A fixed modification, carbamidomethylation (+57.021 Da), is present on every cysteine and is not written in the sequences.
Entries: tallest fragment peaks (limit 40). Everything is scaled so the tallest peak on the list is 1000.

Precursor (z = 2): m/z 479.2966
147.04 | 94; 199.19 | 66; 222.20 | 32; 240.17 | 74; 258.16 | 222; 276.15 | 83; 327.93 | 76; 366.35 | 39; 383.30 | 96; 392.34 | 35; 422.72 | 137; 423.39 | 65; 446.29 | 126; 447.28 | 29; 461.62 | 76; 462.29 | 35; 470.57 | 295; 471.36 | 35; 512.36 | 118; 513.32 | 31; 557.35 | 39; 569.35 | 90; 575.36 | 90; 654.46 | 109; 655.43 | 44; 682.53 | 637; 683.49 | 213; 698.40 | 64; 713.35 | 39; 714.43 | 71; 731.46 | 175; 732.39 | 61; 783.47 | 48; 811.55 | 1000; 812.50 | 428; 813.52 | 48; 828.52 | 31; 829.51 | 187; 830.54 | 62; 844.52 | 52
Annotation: 147.04 is y1; 276.15 is y2; 446.29 is y4; 575.36 is y5; 731.46 is y6; 844.52 is y7; 422.72 is y7 2+; 383.30 is b3; 512.36 is b4; 569.35 is b5; 682.53 is b6; 811.55 is b7; 258.16 is y2-H2O; 557.35 is y5-H2O; 713.35 is y6-H2O; 714.43 is y6-NH3; 199.19 is a2; 654.46 is a6; 783.47 is a7; 470.57 is p-H2O 2+; 447.28 is y4 iso1; 513.32 is b4 iso1; 683.49 is b6 iso1; 732.39 is y6 iso1; 812.50 is b7 iso1
Peptide call: ILREGIEK (prob. 0.99)
Monoisotopic mass: 956.5655 Da | Bonds covered: 7 of 7 | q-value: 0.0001 | Measured neutral mass: 956.579 Da

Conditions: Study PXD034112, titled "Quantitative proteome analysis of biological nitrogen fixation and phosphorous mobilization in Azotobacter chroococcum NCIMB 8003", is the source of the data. Peptides were generated by digestion with trypsin. For these measurements the instrument was Orbitrap Fusion and fragmentation was done by CID. The fragment scans are low resolution (about ±0.5 m/z).